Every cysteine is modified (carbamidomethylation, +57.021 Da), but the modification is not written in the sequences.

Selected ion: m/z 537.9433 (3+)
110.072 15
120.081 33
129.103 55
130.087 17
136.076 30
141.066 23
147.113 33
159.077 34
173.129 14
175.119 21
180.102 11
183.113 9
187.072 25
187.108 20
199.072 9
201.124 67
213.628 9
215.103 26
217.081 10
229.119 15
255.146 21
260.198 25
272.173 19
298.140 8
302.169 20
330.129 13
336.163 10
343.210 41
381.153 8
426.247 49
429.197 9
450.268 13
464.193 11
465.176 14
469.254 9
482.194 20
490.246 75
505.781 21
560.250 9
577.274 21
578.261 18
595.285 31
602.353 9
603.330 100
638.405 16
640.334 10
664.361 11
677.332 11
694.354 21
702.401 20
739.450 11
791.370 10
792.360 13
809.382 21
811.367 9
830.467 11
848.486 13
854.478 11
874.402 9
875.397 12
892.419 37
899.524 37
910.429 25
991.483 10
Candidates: {"QDHTIVDTVLM[Oxidation]APR": 0.99}
Mods: oxidation on M11; Formula: C68H114N20O23S; Calculated mass: 1610.8086 Da; Error: -0.4 ppm; Backbone bonds with an ion: 10 of 13; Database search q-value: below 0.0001
Peak annotations: 110.07 -> imm H, 173.13 -> internal-TV-CO, 175.12 -> y1, 183.11 -> internal-TV-H2O, 187.11 -> internal-VD-CO, 199.07 -> internal-DT-H2O, 201.12 -> internal-TV, 215.10 -> internal-VD, 217.08 -> internal-DT, 255.15 -> y2-NH3, 272.17 -> y2, 302.17 -> y5²⁺, 343.21 -> y3, 381.15 -> b3, 426.25 -> y4-CH4SO, 464.19 -> b4-H2O, 465.18 -> b4-NH3, 490.25 -> y4, 577.27 -> b5-H2O, 578.26 -> b5-NH3, 595.29 -> b5, 603.33 -> y5, 677.33 -> b6-NH3, 694.35 -> b6, 702.40 -> y6, 739.45 -> y7-CH4SO, 791.37 -> b7-H2O, 792.36 -> b7-NH3, 809.38 -> b7, 854.48 -> y8-CH4SO, 892.42 -> b8-H2O, 910.43 -> b8, 991.48 -> b9-H2O

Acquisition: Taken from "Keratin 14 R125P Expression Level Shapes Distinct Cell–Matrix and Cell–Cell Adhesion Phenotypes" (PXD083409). This one is from Homo sapiens. Experimental condition: material: integrin adhesion complexes from keratinocytes; time: 72 h culture; extract: DTBP-crosslinked integrin adhesion complex isolation, in-gel trypsin digestion. Proteins were proteolysed with trypsin. The measurements were made on Q Exactive HF.